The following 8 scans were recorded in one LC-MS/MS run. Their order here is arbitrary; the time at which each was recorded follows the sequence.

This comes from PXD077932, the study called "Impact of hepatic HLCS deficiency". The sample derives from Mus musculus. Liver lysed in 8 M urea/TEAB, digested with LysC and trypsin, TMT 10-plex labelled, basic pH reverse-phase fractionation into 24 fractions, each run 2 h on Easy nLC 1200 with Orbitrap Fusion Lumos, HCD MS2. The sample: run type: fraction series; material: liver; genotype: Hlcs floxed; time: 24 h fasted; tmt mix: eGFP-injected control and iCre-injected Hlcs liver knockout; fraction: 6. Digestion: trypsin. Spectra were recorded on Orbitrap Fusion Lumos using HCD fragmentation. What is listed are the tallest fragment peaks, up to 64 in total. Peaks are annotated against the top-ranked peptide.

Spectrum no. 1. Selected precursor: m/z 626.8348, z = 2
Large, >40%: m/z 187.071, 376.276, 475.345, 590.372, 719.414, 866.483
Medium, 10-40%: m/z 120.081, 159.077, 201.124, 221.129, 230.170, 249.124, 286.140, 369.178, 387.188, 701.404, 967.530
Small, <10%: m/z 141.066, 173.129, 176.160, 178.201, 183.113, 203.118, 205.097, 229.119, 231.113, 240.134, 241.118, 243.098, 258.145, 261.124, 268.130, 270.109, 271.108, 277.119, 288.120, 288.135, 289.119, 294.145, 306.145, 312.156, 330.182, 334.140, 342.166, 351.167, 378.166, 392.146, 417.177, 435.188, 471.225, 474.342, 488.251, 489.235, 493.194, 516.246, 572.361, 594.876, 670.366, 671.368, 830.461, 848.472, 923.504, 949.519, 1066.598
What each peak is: 376.276 (y1 +K[TMT6plex]), 475.345 (y2 +V), 590.372 (y3 +D), 719.414 (y4 +E), 866.483 (y5 +F), 967.530 (y6 +T), 1066.598 (y7 +V), 187.071 (b2 +GE), 286.140 (b3 +V), 387.188 (b4 +T), 572.361 (y3-H2O), 701.404 (y4-H2O), 848.472 (y5-H2O), 949.519 (y6-H2O), 268.130 (b3-H2O), 369.178 (b4-H2O), 516.246 (b5-H2O), 159.077 (a2), 258.145 (a3), 173.129 (VT-CO internal), 183.113 (VT-H2O internal), 201.124 (VT internal), 221.129 (TF-CO internal), 229.119 (EV internal), 231.113 (TF-H2O internal), 249.124 (TF internal), 277.119 (FE internal), 378.166 (TFE internal), 392.146 (FED internal), 493.194 (TFED internal), 120.081 (F immonium), 230.170 (cleaved tag)
Candidate: GEVTFEDVK[TMT6plex] - almost certain
Recorded at 46.9 min

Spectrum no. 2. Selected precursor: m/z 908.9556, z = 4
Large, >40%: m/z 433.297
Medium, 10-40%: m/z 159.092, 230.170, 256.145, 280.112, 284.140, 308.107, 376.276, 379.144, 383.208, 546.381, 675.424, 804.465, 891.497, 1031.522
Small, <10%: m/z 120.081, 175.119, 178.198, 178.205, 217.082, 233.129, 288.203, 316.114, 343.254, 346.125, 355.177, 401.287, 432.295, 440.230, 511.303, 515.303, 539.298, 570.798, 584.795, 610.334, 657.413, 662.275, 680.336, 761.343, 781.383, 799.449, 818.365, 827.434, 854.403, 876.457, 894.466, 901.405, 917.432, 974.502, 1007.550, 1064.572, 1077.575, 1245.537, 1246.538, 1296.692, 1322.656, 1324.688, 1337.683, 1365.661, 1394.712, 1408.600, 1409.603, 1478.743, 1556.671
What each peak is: 376.276 (y1 +K[TMT6plex]), 433.297 (y2 +G), 546.381 (y3 +L), 675.424 (y4 +E), 804.465 (y5 +E), 891.497 (y6 +S), 1077.575 (y7 +W), 539.298 (y7 2+), 1337.683 (y9 +PY), 1394.712 (y10 +G), 308.107 (b2 +C[Carbamidomethyl]F), 379.144 (b3 +A), 662.275 (b5 +PW), 761.343 (b6 +V), 818.365 (b7 +G), 917.432 (b8 +V), 657.413 (y4-H2O), 280.112 (a2), 217.082 (SE internal), 256.145 (PW-CO internal), 284.140 (PW internal), 316.114 (AED internal), 346.125 (SEE internal), 355.177 (APW internal), 383.208 (PWV internal), 440.230 (PWVG internal), 610.334 (PWVGVA internal), 120.081 (F immonium), 159.092 (W immonium), 230.170 (cleaved tag)
Candidate: C[Carbamidomethyl]FAPWVGVAEDPVTGSTHTLLGPYWSEELGK[TMT6plex] - almost certain
Recorded at 75.1 min

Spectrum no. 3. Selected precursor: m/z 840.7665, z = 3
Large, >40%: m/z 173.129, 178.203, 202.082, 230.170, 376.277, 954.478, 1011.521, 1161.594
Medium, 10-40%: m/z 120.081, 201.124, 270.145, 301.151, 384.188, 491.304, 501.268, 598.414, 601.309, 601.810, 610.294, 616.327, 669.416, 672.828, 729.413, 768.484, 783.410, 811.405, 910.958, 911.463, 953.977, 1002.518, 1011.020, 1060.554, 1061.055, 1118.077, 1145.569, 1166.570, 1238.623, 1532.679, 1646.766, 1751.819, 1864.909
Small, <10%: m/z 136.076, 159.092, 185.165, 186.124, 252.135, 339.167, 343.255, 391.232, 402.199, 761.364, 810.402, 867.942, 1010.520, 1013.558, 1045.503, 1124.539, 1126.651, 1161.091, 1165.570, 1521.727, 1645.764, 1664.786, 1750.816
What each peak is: 376.277 (y1 +K[TMT6plex]), 491.304 (y2 +D), 783.410 (y4 +YE), 1045.503 (y6 +FD), 601.309 (y7 2+ +R), 810.402 (y11 2+), 953.977 (y14 2+ +SSI), 1010.520 (y15 2+ +I), 201.124 (b2 +TV), 402.199 (b4 +SN), 501.268 (b5 +V), 270.145 (b3-H2O), 384.188 (b4-H2O), 173.129 (a2), 301.151 (VSN internal), 120.081 (F immonium), 136.076 (Y immonium), 230.170 (cleaved tag), 601.810 (y7 2+ isotope)
Candidate: TVSNVISSIVFGDRFDYEDK[TMT6plex] - almost certain
Recorded at 72.5 min

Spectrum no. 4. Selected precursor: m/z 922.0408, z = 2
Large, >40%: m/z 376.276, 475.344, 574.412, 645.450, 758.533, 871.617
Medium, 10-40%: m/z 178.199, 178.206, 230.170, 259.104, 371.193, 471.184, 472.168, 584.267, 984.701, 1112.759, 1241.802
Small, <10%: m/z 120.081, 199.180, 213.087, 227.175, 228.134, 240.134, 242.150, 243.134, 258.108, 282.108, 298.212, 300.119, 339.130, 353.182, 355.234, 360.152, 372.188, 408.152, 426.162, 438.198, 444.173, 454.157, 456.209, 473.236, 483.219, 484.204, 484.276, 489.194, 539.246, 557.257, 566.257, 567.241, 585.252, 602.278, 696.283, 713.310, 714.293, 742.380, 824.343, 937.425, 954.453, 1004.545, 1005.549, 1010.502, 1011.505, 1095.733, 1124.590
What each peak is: 376.276 (y1 +K[TMT6plex]), 475.344 (y2 +V), 574.412 (y3 +V), 645.450 (y4 +A), 758.533 (y5 +L), 871.617 (y6 +L), 984.701 (y7 +L), 1112.759 (y8 +Q), 1241.802 (y9 +E), 489.194 (b5), 602.278 (b6 +L), 1095.733 (y8-NH3), 213.087 (b2-H2O), 300.119 (b3-H2O), 471.184 (b5-H2O), 472.168 (b5-NH3), 584.267 (b6-H2O), 585.252 (b6-NH3), 713.310 (b7-H2O), 714.293 (b7-NH3), 954.453 (b9-H2O), 199.180 (LL-CO internal), 227.175 (LL internal), 228.134 (NL internal), 242.150 (QL internal), 243.134 (LE internal), 258.108 (EQ internal), 259.104 (SGN internal), 298.212 (LLA internal), 353.182 (LEQ-H2O internal), 355.234 (QLL internal), 360.152 (TSGN internal), 371.193 (LEQ internal), 372.188 (SGNL internal), 484.276 (LEQL internal), 230.170 (cleaved tag)
Candidate: ETSGNLEQLLLAVVK[TMT6plex] - almost certain
Recorded at 79.1 min

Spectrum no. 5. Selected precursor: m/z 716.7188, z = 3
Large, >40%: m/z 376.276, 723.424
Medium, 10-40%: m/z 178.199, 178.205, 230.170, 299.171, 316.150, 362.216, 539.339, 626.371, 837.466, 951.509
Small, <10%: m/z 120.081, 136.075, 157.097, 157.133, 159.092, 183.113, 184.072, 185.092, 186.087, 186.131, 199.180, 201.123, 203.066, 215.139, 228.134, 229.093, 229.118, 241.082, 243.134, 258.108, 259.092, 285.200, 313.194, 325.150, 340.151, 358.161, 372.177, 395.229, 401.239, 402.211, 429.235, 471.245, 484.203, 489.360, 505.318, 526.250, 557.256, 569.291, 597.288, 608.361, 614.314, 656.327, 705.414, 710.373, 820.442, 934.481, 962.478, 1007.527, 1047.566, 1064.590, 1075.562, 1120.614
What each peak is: 376.276 (y1 +K[TMT6plex]), 539.339 (y2 +Y), 626.371 (y3 +S), 723.424 (y4 +P), 362.216 (y4 2+), 837.466 (y5 +N), 951.509 (y6 +N), 1064.590 (y7 +I), 203.066 (b2 +SD), 316.150 (b3 +L), 429.235 (b4 +L), 614.314 (b6 +NA), 608.361 (y3-H2O), 705.414 (y4-H2O), 820.442 (y5-NH3), 934.481 (y6-NH3), 1047.566 (y7-NH3), 526.250 (b5-NH3), 597.288 (b6-NH3), 710.373 (b7-NH3), 401.239 (a4), 157.097 (PS-CO internal), 185.092 (PS internal), 186.087 (NA internal), 201.123 (DL-CO internal), 215.139 (LE-CO internal), 228.134 (LN internal), 229.093 (NN internal), 229.118 (DL internal), 241.082 (EE-H2O internal), 243.134 (LE internal), 259.092 (EE internal), 299.171 (LNA internal), 340.151 (EEV-H2O internal), 358.161 (EEV internal), 372.177 (LEE internal), 471.245 (LEEV internal), 136.075 (Y immonium), 230.170 (cleaved tag)
Candidate: SDLLNALEEVINNPSYK[TMT6plex] - almost certain
Recorded at 79.6 min

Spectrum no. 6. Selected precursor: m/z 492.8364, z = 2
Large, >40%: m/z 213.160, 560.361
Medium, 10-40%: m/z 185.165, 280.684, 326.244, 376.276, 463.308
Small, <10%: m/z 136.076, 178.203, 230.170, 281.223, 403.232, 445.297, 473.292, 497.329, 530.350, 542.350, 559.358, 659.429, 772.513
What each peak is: 376.276 (y1 +K[TMT6plex]), 463.308 (y2 +S), 560.361 (y3 +P), 659.429 (y4 +V), 772.513 (y5 +L), 213.160 (b2 +IV), 326.244 (b3 +L), 445.297 (y2-H2O), 542.350 (y3-H2O), 185.165 (a2), 230.170 (cleaved tag)
Candidate: IVLVPSK[TMT6plex] - almost certain
Recorded at 45.8 min

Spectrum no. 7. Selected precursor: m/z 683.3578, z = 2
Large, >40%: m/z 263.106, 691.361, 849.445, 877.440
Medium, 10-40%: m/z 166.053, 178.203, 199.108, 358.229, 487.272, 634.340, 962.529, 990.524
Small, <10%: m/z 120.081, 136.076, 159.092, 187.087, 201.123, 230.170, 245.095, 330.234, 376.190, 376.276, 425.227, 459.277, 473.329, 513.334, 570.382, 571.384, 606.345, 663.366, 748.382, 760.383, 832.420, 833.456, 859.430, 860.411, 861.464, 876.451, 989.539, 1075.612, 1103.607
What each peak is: 166.053 (y1 +M[Oxidation]), 263.106 (y2 +P), 376.190 (y3 +I), 358.229 (b1 +[TMT6plex]-Q), 487.272 (b2 +E), 634.340 (b3 +F), 691.361 (b4 +G), 877.440 (b5 +W), 990.524 (b6 +I), 1103.607 (b7 +I), 199.108 (y2-CH4SO), 245.095 (y2-H2O), 859.430 (b5-H2O), 860.411 (b5-NH3), 330.234 (a1), 459.277 (a2), 606.345 (a3), 663.366 (a4), 849.445 (a5), 962.529 (a6), 1075.612 (a7), 120.081 (F immonium), 159.092 (W immonium), 230.170 (cleaved tag)
Candidate: [TMT6plex]-QEFGWIIPM[Oxidation] - almost certain
Recorded at 72.8 min

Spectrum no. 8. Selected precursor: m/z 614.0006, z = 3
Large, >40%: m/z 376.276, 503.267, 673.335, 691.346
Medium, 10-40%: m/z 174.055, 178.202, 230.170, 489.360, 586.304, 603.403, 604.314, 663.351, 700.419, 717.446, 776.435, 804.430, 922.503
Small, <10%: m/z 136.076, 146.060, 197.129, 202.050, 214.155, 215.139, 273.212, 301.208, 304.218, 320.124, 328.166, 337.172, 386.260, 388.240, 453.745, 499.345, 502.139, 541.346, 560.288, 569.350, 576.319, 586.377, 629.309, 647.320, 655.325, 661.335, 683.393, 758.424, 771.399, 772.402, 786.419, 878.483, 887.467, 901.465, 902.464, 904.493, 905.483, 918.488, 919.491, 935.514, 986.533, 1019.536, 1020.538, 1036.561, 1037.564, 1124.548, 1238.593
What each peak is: 376.276 (y1 +K[TMT6plex]), 489.360 (y2 +L), 603.403 (y3 +N), 717.446 (y4 +N), 935.514 (y5 +W[Dioxidation]), 1036.561 (y6 +T), 301.208 (b1 +[TMT6plex]-A), 388.240 (b2 +S), 503.267 (b3 +D), 604.314 (b4 +T), 691.346 (b5 +S), 804.430 (b6 +I), 905.483 (b7 +T), 586.377 (y3-NH3), 700.419 (y4-NH3), 918.488 (y5-NH3), 1019.536 (y6-NH3), 586.304 (b4-H2O), 673.335 (b5-H2O), 786.419 (b6-H2O), 887.467 (b7-H2O), 273.212 (a1), 576.319 (a4), 663.351 (a5), 776.435 (a6), 197.129 (IT-H2O internal), 215.139 (IT internal), 320.124 (TW[Dioxidation] internal), 230.170 (cleaved tag), 919.491 (y5-NH3 isotope), 1037.564 (y6 isotope)
Candidate: [TMT6plex]-ASDTSITW[Dioxidation]NNLK[TMT6plex] - highly likely
Recorded at 54.5 min